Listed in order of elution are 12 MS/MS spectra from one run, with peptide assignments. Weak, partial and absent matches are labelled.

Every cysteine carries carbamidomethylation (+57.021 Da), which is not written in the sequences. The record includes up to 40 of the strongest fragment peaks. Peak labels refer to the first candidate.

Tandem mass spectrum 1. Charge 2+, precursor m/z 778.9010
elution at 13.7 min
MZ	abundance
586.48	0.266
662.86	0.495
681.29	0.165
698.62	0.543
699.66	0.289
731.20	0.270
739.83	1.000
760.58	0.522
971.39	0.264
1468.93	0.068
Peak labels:
y5: 586.48
y6-H2O: 681.29
b9: 971.39
Leading candidate: EEPTESQGLAARLR - tentative

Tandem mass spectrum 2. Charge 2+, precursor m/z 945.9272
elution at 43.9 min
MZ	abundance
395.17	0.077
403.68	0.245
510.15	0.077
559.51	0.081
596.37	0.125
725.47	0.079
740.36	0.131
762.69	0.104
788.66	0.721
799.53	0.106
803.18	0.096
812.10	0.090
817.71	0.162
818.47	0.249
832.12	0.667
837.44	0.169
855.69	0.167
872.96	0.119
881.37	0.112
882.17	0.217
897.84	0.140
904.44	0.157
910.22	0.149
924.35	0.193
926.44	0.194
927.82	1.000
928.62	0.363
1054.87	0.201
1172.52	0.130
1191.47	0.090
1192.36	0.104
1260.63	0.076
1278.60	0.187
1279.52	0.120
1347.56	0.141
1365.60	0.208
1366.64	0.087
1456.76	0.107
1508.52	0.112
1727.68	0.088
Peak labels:
b4-H2O: 395.17
y10(2+) or b6-NH3: 596.37
y14(2+): 788.66
y15(2+): 832.12
b8: 837.44
y16(2+): 881.37
y8: 926.44
y10: 1191.47
y11-H2O: 1260.63
y11: 1278.60
y11 M+1: 1279.52
y12-H2O: 1347.56
y12: 1365.60
y12 M+1: 1366.64
b13: 1456.76
b16-NH3: 1727.68
Leading candidate: EVSPLSSHQTTECSNSK - firm
Share of listed intensity explained: 41%; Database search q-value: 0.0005; Order not fixed by the main ion series: P4-L5, T10-C13, S14-K17

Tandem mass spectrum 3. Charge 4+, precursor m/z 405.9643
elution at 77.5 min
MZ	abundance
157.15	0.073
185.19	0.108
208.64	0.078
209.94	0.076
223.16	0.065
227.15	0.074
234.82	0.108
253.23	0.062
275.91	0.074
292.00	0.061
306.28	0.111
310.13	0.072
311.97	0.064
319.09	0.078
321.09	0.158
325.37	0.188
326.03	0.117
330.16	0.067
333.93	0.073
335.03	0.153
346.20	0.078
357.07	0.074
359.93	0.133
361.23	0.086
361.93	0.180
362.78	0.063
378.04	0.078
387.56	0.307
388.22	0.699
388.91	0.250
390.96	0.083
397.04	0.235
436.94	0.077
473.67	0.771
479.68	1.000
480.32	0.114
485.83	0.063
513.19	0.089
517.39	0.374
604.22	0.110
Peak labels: nothing assigned
Leading candidate: none found

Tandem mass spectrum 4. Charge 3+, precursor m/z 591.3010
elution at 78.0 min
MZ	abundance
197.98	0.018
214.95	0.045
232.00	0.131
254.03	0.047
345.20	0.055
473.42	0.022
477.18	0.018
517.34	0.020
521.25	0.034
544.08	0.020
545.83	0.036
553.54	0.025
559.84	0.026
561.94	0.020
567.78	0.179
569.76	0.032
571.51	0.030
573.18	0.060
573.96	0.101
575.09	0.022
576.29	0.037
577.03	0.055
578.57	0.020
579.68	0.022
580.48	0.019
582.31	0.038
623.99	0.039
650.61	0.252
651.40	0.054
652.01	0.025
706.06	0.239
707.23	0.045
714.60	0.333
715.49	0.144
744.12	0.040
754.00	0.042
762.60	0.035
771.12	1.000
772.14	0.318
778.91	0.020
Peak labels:
b2: 232.00
b3: 345.20
b4: 473.42
y14(3+): 567.78
y11(2+): 650.61
y12(2+): 714.60
y13(2+): 771.12
Leading candidate: ACLQGSDLLVQQHFR - good
Share of listed intensity explained: 53%; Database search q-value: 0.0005; Order not fixed by the main ion series: G5-R15

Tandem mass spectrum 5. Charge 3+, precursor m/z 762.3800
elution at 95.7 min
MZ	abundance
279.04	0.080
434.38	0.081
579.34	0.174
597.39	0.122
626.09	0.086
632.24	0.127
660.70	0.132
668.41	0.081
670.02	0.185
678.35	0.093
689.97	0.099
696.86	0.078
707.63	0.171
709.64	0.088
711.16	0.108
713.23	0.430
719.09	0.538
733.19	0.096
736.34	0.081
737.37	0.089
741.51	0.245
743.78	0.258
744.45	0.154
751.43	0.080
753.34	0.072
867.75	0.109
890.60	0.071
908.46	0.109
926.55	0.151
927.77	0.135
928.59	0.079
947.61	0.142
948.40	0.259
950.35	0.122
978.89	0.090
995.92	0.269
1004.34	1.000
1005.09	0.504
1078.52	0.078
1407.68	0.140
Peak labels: nothing assigned
Leading candidate: no peptide assigned

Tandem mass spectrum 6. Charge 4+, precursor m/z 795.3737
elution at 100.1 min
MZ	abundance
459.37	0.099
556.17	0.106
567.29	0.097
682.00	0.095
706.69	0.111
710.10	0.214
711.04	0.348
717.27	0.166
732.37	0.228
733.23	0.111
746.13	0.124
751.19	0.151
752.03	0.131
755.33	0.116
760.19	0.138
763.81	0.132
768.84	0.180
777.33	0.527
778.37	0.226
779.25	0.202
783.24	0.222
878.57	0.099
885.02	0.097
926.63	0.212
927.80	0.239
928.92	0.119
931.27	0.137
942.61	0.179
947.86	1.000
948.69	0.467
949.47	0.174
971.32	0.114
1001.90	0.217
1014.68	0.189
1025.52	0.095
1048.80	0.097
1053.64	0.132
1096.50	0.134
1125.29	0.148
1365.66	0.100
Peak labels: nothing assigned
Leading candidate: no reliable match

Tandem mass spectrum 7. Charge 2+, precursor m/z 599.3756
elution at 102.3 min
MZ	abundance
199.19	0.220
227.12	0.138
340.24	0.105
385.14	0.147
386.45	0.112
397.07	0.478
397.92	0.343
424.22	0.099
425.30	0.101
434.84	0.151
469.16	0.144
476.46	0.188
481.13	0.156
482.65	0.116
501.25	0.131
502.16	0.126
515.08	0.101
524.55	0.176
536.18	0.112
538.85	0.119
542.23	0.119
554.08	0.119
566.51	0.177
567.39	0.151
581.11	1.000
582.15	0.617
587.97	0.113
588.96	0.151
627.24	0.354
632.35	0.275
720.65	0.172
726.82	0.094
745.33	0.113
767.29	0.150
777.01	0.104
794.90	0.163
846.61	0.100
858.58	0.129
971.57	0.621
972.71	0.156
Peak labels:
a2: 199.19
b2: 227.12
b3: 340.24
a4: 425.30
b5: 566.51
y5: 632.35
y6: 745.33
y7: 858.58
y8: 971.57
y8 M+1: 972.71
Leading candidate: IIIILENLEK - good
Share of listed intensity explained: 25%; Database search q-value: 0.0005; Order not fixed by the main ion series: E6-K10

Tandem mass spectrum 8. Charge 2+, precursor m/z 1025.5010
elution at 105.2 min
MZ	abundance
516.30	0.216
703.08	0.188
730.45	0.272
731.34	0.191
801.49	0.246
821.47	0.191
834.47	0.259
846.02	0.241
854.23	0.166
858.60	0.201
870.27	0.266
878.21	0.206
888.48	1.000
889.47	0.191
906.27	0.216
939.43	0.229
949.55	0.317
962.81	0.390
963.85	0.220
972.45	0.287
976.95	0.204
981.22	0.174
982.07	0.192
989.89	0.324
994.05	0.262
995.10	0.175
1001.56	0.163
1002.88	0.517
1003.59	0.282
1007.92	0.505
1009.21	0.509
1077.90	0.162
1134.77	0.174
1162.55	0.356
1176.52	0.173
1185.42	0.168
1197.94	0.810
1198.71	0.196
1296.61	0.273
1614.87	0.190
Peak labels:
y4: 516.30
y6: 730.45
y7: 801.49
y8: 888.48
y8 M+1: 889.47
y9: 1001.56
b11: 1162.55
y11: 1197.94
Leading candidate: MFDSSGNNPVLSATINNLR - good
Share of listed intensity explained: 29%; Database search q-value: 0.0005; Order not fixed by the main ion series: M1-N8, P9-V10, T14-I15, N16-R19

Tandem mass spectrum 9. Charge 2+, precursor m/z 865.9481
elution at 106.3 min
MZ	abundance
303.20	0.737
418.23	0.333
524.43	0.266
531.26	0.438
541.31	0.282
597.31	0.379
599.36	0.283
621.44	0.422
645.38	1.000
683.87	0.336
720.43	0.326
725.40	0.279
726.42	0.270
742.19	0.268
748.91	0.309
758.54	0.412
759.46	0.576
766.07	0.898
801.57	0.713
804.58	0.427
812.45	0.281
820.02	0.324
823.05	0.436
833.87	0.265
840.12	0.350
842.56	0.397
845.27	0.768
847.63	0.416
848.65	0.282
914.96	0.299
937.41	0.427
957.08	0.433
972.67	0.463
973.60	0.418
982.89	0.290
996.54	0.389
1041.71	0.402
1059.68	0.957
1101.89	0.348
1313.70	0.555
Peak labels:
y2: 303.20
y3: 418.23
y4: 531.26
b5-H2O: 541.31
y5: 645.38
y6: 758.54
b7: 759.46
y13(2+): 766.07
y8: 972.67
y9: 1059.68
b12: 1313.70
Leading candidate: SLENDLSLTLNLDQR - firm
Share of listed intensity explained: 38%; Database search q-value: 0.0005; Order not fixed by the main ion series: S1-L2, E3-L6, L8-T9, Q14-R15

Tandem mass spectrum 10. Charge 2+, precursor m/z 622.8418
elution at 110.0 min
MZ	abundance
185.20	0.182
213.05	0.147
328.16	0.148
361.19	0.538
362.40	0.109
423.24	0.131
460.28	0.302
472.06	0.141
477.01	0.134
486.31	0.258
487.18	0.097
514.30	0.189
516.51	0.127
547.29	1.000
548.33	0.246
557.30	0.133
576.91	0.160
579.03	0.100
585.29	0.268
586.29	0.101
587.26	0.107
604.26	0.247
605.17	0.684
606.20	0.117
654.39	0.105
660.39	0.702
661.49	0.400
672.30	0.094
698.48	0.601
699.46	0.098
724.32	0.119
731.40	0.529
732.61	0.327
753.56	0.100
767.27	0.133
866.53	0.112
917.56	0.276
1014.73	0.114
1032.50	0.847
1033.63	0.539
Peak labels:
a2: 185.20
b2: 213.05
b3: 328.16
y2: 361.19
y3: 460.28
a4: 486.31
b4: 514.30
y4: 547.29
y4 M+1: 548.33
a5 or y9-H2O(2+): 557.30
b5: 585.29
b5 M+1: 586.29
y5: 660.39
y5 M+1: 661.49
b6: 698.48
b6 M+1: 699.46
y6: 731.40
b8-H2O: 866.53
y7: 917.56
y8: 1032.50
y8 M+1: 1033.63
Leading candidate: IVDWALSVWR - firm
Share of listed intensity explained: 71%; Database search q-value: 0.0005; Order not fixed by the main ion series: I1-V2, W9-R10

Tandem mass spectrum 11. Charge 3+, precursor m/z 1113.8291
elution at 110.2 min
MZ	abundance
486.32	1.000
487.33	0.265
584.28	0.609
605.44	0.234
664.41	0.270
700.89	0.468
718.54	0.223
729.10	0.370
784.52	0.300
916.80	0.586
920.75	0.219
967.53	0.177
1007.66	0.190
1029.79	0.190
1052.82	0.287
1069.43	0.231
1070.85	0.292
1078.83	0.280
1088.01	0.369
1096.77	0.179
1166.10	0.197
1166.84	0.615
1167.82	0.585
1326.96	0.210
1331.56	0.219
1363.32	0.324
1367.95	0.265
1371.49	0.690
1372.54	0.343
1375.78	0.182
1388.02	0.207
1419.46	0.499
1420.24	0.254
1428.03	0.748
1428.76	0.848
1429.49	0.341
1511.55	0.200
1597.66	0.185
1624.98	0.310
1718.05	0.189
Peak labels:
y4: 486.32
y4 M+1: 487.33
y11(2+): 584.28
b6: 664.41
y7: 784.52
b18(2+): 1007.66
y10: 1069.43
y11: 1166.84
y12 or b24-H2O(2+): 1326.96
b25(2+): 1371.49
b26(2+): 1428.03
b29(2+): 1597.66
Leading candidate: DKSFEGGVNDSTCLLCDDCPGDINALPELK - good
Share of listed intensity explained: 38%; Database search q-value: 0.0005; Order not fixed by the main ion series: D1-G6, G7-D18, G21-I23, N24-A25, P27-L29

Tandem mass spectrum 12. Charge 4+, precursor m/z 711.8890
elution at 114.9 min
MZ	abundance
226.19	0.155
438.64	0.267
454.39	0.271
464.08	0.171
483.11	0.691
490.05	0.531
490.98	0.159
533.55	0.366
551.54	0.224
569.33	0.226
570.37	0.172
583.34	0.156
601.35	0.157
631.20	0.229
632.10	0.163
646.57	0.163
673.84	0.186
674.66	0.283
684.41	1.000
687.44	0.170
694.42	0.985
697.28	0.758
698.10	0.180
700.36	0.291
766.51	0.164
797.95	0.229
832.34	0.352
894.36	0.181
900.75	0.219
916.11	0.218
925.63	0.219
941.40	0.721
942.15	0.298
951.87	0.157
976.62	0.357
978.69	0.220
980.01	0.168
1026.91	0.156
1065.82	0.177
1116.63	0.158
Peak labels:
y4: 454.39
b9(2+): 483.11
y9(2+): 490.05
y10(2+): 533.55
b5-H2O: 551.54
b5: 569.33
y5: 583.34
y6-NH3: 694.42
a7: 766.51
b15-H2O(2+): 832.34
y17(2+): 941.40
y18(2+): 976.62
y9: 978.69
y10: 1065.82
Leading candidate: QTILIPQVAYTYSTTVSPAVQEPPLK - good
Share of listed intensity explained: 46%; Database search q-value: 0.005; Order not fixed by the main ion series: Q1-I5, P6-V8, Y10-V16, P18-Q21, P23-K26

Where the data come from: The analysed material came from Homo sapiens. The study identifies proteins that co-immunoprecipitate with the PI3K alpha complex in a breast carcinoma cell line. Lysates were immunoprecipitated with p110alpha plus p85alpha antibodies or control IgG, separated by SDS-PAGE, and a band above 170 kDa present only in the PI3K alpha immunoprecipitate was analysed. Sample details: strain: CAL-51; material: cell lysate immunoprecipitate; health: breast carcinoma; treatment: control IgG; extract: SDS-PAGE gel band above 170 kDa. Protein digestion was performed with trypsin. Tandem mass spectra were obtained on LTQ Orbitrap Elite. Fragments were measured at unit resolution, so match them within 0.5 m/z.